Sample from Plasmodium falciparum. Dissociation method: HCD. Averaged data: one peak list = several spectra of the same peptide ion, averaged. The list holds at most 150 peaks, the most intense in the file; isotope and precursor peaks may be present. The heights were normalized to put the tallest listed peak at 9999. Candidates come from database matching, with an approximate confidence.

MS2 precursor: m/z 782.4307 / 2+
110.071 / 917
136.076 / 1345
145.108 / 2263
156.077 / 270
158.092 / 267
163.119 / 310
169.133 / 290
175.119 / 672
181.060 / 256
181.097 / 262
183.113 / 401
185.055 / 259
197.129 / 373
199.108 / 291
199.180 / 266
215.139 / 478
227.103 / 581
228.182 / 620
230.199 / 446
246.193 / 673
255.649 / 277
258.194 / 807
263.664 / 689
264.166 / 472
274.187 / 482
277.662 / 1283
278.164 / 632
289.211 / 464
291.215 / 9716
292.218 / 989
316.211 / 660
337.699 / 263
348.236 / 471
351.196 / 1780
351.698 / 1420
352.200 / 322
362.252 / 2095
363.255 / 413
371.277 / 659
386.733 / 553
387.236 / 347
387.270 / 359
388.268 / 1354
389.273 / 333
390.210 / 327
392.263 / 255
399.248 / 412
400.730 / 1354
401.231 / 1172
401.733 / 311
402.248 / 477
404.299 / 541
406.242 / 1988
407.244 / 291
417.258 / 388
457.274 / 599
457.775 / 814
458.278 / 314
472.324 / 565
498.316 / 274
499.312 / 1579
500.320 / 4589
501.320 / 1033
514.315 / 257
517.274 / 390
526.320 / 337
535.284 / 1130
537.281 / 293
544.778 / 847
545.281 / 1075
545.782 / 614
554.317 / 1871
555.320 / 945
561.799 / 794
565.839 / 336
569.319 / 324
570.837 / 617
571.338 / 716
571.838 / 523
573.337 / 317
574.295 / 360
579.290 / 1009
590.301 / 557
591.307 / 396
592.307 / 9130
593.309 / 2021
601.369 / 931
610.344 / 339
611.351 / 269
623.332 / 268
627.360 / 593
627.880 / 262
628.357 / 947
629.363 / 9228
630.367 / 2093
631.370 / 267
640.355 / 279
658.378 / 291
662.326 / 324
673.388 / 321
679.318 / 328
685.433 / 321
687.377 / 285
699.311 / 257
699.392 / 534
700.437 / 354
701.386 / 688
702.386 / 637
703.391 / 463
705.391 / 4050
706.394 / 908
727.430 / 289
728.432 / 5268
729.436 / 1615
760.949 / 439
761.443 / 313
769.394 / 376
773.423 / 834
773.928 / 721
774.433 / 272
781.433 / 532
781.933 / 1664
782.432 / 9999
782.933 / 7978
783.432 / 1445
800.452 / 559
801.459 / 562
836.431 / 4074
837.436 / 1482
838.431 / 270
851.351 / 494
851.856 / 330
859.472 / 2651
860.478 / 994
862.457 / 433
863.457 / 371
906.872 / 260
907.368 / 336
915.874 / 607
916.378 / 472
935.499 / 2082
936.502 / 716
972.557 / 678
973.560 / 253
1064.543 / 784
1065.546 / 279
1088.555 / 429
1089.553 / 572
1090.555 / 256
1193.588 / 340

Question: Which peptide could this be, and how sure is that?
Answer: [+144.1021]-LIEEVMIGEDK[+144.1021] (secure, 99%)

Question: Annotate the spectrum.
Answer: 145.108 [whole tag], 230.199 [a1], 258.194 [b1], 274.187 [y1-NH3], 291.215 [y1], 292.218 [y1+i], 371.277 [b2], 406.242 [y2], 407.244 [y2+i], 472.324 [a3], 500.320 [b3], 501.320 [b3+i], 517.274 [y3-H2O], 535.284 [y3], 574.295 [y4-H2O], 592.307 [y4], 593.309 [y4+i], 601.369 [a4], 629.363 [b4], 630.367 [b4+i], 631.370 [b4+2i], 687.377 [y5-H2O], 700.437 [a5], 705.391 [y5], 706.394 [y5+i], 728.432 [b5], 729.436 [b5+i], 773.423 [parent-H2O(2+)], 773.928 [parent-H2O(2+)+i], 774.433 [parent-H2O(2+)+2i], 782.432 [parent(2+)], 782.933 [parent(2+)+i], 783.432 [parent(2+)+2i], 836.431 [y6], 837.436 [y6+i], 838.431 [y6+2i], 859.472 [b6], 860.478 [b6+i], 935.499 [y7], 936.502 [y7+i], 972.557 [b7], 973.560 [b7+i], 1064.543 [y8], 1065.546 [y8+i], 1193.588 [y9]

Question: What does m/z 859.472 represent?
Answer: At m/z 859.472 the ion is b6, which denotes the first 6 residues (LIEEVM), charge 1+.

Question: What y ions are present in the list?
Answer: y1, y2, y3, y4, y5, y6, y7, y8 and y9.

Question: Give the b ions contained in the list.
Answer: b1, b2, b3, b4, b5, b6 and b7.